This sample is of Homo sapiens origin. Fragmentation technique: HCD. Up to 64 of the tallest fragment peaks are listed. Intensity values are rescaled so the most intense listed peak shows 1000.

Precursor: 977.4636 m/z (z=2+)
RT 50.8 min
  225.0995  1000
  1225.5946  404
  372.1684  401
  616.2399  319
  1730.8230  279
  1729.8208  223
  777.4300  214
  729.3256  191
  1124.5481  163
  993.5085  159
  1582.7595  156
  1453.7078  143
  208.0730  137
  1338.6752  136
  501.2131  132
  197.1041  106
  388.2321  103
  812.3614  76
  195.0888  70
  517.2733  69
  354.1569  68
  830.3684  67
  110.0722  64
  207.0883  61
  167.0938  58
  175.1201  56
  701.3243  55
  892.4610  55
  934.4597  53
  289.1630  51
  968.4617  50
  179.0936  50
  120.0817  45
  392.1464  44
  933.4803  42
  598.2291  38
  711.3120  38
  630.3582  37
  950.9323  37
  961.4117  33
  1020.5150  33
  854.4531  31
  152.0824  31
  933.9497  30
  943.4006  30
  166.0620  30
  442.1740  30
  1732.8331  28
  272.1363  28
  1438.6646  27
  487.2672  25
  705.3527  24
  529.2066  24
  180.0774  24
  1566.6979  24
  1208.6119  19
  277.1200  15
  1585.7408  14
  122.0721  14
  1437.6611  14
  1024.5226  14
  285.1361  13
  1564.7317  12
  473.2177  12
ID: SHFEDITMTDFLEVNR
Confidence in the match: secure, 99%
Close rivals: none
PTMs: none; Chemical formula: C85H128N22O29S; Matched intensity: 88%; Backbone bonds with an ion: 15 of 15; Source protein: Phenylethanolamine N-methyltransferase (PNMT, P11086); Location: 92-107; Stretches of unproven order: none
Ions assigned: H immonium 110.0722; F immonium 120.0817; y1 175.1201; a2 197.1041; b2-18 207.0883; b2 225.0995; y2-17 272.1363; int(FE) 277.1200; int(HF) 285.1361; y2 289.1630; b3-18 354.1569; b3 372.1684; y3 388.2321; int(FED) 392.1464; a4 473.2177; b4 501.2131; y4 517.2733; int(HFED) 529.2066; b5-18 598.2291; b5 616.2399; y5 630.3582; a6 701.3243; b6-18 711.3120; b6 729.3256; y6 777.4300; b7-18 812.3614; b7 830.3684; y7 892.4610; y15^2 933.9497; y15^2 13C 934.4597; b8-18 943.4006; b8 961.4117; p-18^2 968.4617; y8 993.5085; y9 1124.5481; y10 1225.5946; y11 1338.6752; b12 1437.6611; y12 1453.7078; y13-18 1564.7317; b13 1566.6979; y13 1582.7595; y14 1729.8208; y14 13C 1730.8230